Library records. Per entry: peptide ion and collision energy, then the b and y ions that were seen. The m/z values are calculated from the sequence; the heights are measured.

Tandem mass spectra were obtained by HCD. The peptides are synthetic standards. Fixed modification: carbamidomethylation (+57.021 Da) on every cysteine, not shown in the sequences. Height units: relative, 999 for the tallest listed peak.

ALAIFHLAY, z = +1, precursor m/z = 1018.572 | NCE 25
837.498 (729)[b8] 834.451 (50)[y7] 766.461 (999)[b7]
763.414 (50)[y6] 653.377 (619)[b6] 650.330 (170)[y5]
516.318 (70)[b5] 503.261 (300)[y4] 369.250 (50)[b4]
256.166 (30)[b3]

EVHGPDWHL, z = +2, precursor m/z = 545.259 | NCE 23
861.400 (146)[y7] 821.358 (83)[b7] 724.341 (562)[y6]
667.320 (146)[y5] 635.278 (312)[b6] 480.738 (104)[y8²⁺]
479.712 (395)[b8²⁺] 455.240 (395)[y3] 431.204 (999)[y7²⁺]
423.199 (83)[b4] 366.177 (333)[b3] 269.161 (104)[y2]
229.118 (42)[b2] 132.102 (125)[y1]

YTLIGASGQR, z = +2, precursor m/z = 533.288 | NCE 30
902.505 (60)[y9] 801.458 (320)[y8] 688.374 (450)[y7]
575.290 (999)[y6] 518.268 (110)[y5] 491.286 (20)[b4]
447.231 (80)[y4] 401.233 (20)[y8²⁺] 378.202 (90)[b3]
360.199 (440)[y3] 344.690 (30)[y7²⁺] 265.118 (190)[b2]
175.119 (50)[y1]

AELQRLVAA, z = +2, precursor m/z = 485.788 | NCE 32
899.531 (70)[y8] 881.520 (130)[b8] 810.483 (619)[b7]
770.488 (999)[y7] 711.415 (549)[b6] 657.404 (500)[y6]
598.331 (390)[b5] 529.346 (200)[y5] 405.745 (30)[b7²⁺]
385.748 (30)[y7²⁺] 356.211 (130)[b6²⁺] 314.171 (40)[b3]
299.669 (200)[b5²⁺] 260.160 (30)[y3] 201.087 (659)[b2]
161.092 (619)[y2]

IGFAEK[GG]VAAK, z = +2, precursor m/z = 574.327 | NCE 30
1034.563 (959)[y9] 1001.541 (80)[b9] 977.541 (390)[y8]
930.504 (120)[b8] 859.467 (80)[b7] 830.473 (999)[y7]
759.436 (739)[y6] 630.393 (300)[y5] 517.785 (450)[y9²⁺]
489.274 (649)[y8²⁺] 415.740 (200)[y7²⁺] 389.218 (40)[b4]
388.255 (200)[y4] 318.181 (240)[b3] 289.187 (250)[y3]
218.150 (230)[y2] 171.113 (250)[b2] 147.113 (370)[y1]

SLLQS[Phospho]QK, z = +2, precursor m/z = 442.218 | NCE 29
683.312 (859)[y5] 442.266 (999)[b4] 442.170 (40)[y3]
398.702 (30)[y6²⁺] 342.160 (70)[y5²⁺] 275.171 (130)[y2]
201.123 (549)[b2] 147.113 (360)[y1]

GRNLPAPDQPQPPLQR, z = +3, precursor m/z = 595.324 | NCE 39
1078.564 (20)[y9] 963.537 (10)[y8] 949.485 (170)[b9]
835.478 (370)[y7] 821.426 (410)[b8] 738.426 (50)[y6]
610.367 (999)[y5] 609.347 (460)[b6] 538.310 (40)[b5]
513.314 (180)[y4] 441.257 (110)[b4] 418.243 (10)[y7²⁺]
416.262 (20)[y3] 353.703 (10)[b7²⁺] 328.173 (60)[b3]
305.687 (100)[y5²⁺] 303.178 (30)[y2] 269.658 (30)[b5²⁺]
257.161 (20)[y4²⁺] 214.130 (20)[b2] 175.119 (90)[y1]